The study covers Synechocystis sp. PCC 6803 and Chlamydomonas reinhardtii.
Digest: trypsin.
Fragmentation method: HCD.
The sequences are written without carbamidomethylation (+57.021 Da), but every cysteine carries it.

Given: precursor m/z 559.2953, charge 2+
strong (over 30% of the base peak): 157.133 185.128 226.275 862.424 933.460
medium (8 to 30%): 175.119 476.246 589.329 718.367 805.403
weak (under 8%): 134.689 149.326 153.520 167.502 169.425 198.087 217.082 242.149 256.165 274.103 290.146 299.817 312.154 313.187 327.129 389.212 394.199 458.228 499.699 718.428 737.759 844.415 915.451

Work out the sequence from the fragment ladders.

The precursor's neutral mass is 1116.576 Da, given m/z 559.2953 and charge 2+.

y series, read from the C-terminus, starting from water plus a proton (19.018):
y1 175.119: +156.101 = R
y2 290.146: +115.027 = D
y3 389.212: +99.066 = V
y4 476.246: +87.034 = S
y5 589.329: +113.083 = L/I
y6 718.367: +129.038 = E
y7 805.403: +87.036 = S
y8 862.424: +57.021 = G
y9 933.460: +71.036 = A
From the last y ion to the whole peptide (MH+): 184.12 = perhaps A + L/I (order unknown)

We read the b series from the N-terminus, starting from a proton (1.007):
b2 185.128: +184.121 = perhaps A + L/I (order unknown)
b3 256.165: +71.037 = A
b4 313.187: +57.022 = G

Combined: [184.121]AGSELSVDR. These steps give only the mass of each gap. I and L are not distinguished.

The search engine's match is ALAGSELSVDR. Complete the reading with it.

Gap 184.121 -> AL (184.121)
Its calculated mass is 1116.578 Da, and the precursor gives 1116.576.

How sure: 0.99
Peak annotations:
* 157.13 = a2+
* 175.12 = y1+
* 185.13 = b2+
* 217.08 = internal SE
* 242.15 = internal LAG
* 256.17 = b3+
* 274.10 = internal GSE
* 290.15 = y2+
* 313.19 = b4+
* 389.21 = y3+
* 394.20 = y7-H2O++
* 476.25 = y4+
* 589.33 = y5+
* 718.37 = y6+
* 805.40 = y7+
* 844.42 = y8-H2O+
* 862.42 = y8+
* 915.45 = y9-H2O+
* 933.46 = y9+